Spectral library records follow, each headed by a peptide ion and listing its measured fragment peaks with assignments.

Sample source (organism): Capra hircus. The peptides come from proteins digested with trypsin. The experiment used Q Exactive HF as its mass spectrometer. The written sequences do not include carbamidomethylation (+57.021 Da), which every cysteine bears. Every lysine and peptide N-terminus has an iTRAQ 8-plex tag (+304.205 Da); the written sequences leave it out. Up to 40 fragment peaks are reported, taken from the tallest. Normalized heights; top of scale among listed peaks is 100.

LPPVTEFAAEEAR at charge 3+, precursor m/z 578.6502
101.071 7
102.055 14 imm. E
110.071 41
133.043 6
141.092 6
145.100 8
147.109 11
158.093 6 y1-NH3
167.093 5
175.119 14 y1
195.089 6
201.183 13
203.184 8
205.191 6
219.192 9
221.194 6
227.418 12
230.095 16
246.156 14 y2
258.092 9
258.177 22
275.082 6
280.168 6
294.181 6 PPV internal
304.224 6
305.209 13
375.198 7 y3
377.217 13
390.297 7 a1
395.229 6 PPVT internal
417.294 7
418.293 100 b1
451.315 12
504.242 9 y4
575.278 16 y5
636.395 7
646.315 24 y6
793.387 18 y7
922.423 6 y8
1023.478 11 y9
Match probability: 99%

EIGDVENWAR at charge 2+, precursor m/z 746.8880
110.072 27
130.065 21
145.101 17
147.109 15
149.117 14
159.092 28 imm. W
159.106 12
163.111 14
172.228 11
175.119 81 y1
201.183 39
203.184 32
205.191 24
219.193 19
221.194 13
227.411 15
227.436 15
229.130 11 y2-NH3
305.211 14 intact tag
404.281 11
406.256 15 a1
434.253 82 b1
546.278 35 y4
719.389 34 b4
774.393 51 y6
775.390 59
889.411 11 y7
890.405 11
946.436 30 y8
947.449 44
1059.522 19 y9
1060.519 58
1062.554 15
1171.566 22
1188.560 17
1189.567 100
1275.570 11
1333.661 12
1347.664 23
1351.671 17
Match probability: 99%

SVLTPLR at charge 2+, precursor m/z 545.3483
101.071 16
102.055 17
110.071 100
112.087 12 imm. R-NH3
136.076 33
141.091 17
145.100 23
147.109 32
149.117 14
153.108 39
158.093 19 y1-NH3
159.104 18
163.112 21
175.119 80 y1
183.149 14
201.182 53
203.184 52
205.190 26
219.192 30
221.194 31
227.424 13
235.120 23
305.210 23 intact tag
323.220 17
368.229 47 y3-NH3
385.254 22 y3
392.245 25 b1
392.703 12
418.292 14
420.236 16
434.251 15
451.317 38
481.769 21
491.309 22 b2
549.276 71
599.388 12 y5
604.388 14 b3
785.488 84
943.578 26
947.592 25
Match probability: 95%